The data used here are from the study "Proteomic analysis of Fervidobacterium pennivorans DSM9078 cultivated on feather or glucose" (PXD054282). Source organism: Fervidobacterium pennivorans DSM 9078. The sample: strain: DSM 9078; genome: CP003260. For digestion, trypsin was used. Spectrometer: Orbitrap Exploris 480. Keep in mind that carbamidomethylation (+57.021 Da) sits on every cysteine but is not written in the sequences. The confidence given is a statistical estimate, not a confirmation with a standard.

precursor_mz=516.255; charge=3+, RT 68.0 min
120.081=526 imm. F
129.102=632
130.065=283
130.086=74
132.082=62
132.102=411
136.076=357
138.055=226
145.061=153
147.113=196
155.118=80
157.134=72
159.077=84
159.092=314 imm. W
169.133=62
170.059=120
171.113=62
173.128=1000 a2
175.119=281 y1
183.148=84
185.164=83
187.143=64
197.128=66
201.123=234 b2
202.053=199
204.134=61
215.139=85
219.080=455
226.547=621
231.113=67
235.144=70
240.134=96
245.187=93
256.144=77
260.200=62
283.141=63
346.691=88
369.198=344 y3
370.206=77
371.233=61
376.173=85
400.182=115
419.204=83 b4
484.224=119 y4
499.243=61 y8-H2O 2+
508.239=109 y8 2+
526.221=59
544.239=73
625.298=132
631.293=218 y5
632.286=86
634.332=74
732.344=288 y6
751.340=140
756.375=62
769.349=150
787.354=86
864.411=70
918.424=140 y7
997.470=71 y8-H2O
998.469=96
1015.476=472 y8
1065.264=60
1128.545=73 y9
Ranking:
1. TVAM[Oxidation]LPWTFDGHR 0.99
Modified residues: oxidation on M4
Calculated mass: 1545.7398 Da
Bonds covered: 9 of 12
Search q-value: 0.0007
Measured neutral mass: 1545.743 Da
Residues the ladder does not order: T1-V2, A3-M4, G11-H12